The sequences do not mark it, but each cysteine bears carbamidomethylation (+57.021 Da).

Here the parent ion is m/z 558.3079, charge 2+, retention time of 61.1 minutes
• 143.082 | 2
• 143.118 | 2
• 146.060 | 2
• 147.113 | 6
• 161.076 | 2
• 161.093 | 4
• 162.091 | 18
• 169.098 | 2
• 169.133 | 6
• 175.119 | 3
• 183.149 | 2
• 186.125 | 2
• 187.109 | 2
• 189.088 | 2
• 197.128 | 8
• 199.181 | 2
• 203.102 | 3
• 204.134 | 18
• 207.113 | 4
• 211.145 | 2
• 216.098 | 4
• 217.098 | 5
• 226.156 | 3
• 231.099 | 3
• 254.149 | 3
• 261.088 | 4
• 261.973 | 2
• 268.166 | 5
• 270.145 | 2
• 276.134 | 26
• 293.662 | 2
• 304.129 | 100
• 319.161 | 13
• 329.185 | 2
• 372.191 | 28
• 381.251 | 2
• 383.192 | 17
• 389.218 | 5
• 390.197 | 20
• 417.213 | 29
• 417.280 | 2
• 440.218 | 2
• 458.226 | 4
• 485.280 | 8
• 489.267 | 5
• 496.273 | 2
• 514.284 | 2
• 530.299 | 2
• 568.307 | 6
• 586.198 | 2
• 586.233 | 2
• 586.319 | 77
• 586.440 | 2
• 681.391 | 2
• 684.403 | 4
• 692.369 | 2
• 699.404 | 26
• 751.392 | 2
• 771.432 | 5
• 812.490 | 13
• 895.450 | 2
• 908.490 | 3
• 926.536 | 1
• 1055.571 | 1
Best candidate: (+26.02)-YNILPVADGK
Estimated confidence: fairly confident, 90%
Mass error: -0.9 ppm; Intensity explained: 82%; Bonds covered: 9 of 9; Taxon: Mus musculus; Measured neutral mass: 1114.601 Da; Order not shown by the fragments: none
Peak assignments: 147.11 = y1; 162.09 = a1; 169.13 = internal-PV-CO; 183.15 = internal-LP-CO; 186.13 = y2-H2O; 187.11 = y2-NH3; 197.13 = internal-PV; 204.13 = y2; 211.15 = internal-LP; 268.17 = internal-PVA; 276.13 = a2; 293.66 = y6++; 304.13 = b2; 319.16 = y3; 372.19 = y4-H2O; 381.25 = internal-LPVA; 383.19 = internal-PVAD; 389.22 = a3; 390.20 = y4; 417.21 = b3; 489.27 = y5; 530.30 = b4; 568.31 = y6-H2O; 586.32 = y6; 681.39 = y7-H2O; 699.40 = y7; 812.49 = y8; 895.45 = b8-NH3; 926.54 = y9

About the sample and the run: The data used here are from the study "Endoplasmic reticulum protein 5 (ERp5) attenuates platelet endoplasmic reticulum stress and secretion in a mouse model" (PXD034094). The sample is from Mus musculus. Washed mouse platelets stimulated with thrombin (0.5 U/ml, 5 min); releasate and pellet lysed in SDC, reduced, alkylated, trypsin-digested, StageTip cleanup; nanoLC C18 50 cm, 70 min gradient, Orbitrap DDA top-20 HCD. Sample details: genotype: wild type; material: platelet releasate; treatment: thrombin 0.5 U/ml; time: 5 min; sex: male. Enzymatic digestion was performed using trypsin. Recorded with HCD fragmentation (instrument: Q Exactive HF).